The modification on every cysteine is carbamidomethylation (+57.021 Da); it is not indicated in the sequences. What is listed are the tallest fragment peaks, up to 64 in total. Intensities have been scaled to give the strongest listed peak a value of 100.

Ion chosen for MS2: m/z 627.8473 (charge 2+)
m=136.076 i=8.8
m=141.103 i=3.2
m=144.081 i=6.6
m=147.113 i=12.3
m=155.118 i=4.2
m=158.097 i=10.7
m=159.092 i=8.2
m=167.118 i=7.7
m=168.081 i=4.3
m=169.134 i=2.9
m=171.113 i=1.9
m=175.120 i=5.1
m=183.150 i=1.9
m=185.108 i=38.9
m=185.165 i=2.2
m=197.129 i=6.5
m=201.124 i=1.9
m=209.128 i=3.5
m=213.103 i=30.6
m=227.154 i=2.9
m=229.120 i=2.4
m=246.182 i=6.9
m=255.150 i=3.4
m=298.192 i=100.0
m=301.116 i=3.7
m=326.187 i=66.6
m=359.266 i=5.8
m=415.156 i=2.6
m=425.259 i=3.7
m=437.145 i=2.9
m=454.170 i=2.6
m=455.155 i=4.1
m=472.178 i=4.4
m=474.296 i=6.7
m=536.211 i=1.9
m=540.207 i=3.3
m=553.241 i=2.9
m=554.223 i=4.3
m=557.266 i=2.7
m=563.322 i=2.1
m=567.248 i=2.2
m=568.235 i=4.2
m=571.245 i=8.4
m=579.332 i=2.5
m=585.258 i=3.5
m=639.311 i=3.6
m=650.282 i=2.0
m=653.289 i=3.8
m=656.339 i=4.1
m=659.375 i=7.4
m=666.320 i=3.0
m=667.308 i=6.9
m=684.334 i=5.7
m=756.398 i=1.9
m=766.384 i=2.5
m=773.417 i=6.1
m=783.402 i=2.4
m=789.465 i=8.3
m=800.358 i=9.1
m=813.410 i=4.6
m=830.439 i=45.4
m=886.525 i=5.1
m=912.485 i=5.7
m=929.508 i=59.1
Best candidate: (+26)-LWVGNGQDIVK - very likely
Calculated mass: 1253.6768 Da
Precursor error: +2.6 ppm
Explained intensity: 58%
Backbone bonds with an ion: 8 of 10
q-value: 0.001
Observed mass: 1253.680 Da
Order taken from the database: L1-W2, G6-Q7
What each peak is: [(147.113, "y1"), (159.092, "W immonium"), (201.124, "int(DI-CO)"), (229.120, "int(DI)"), (246.182, "y2"), (298.192, "a2"), (301.116, "int(GQD)"), (326.187, "b2"), (359.266, "y3"), (415.156, "int(NGQD)"), (425.259, "b3"), (474.296, "y4"), (659.375, "y6"), (756.398, "y7-NH3"), (773.417, "y7"), (813.410, "y8-NH3"), (830.439, "y8"), (912.485, "y9-NH3"), (929.508, "y9")]

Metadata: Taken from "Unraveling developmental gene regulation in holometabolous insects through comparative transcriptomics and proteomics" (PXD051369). The biological source of the sample is Bombyx mori. Conditions of this sample: material: whole animal; time: pupa, day 3 post-pupation; stage: pupa. Proteolysis: trypsin. Setup: Orbitrap Exploris 480, HCD.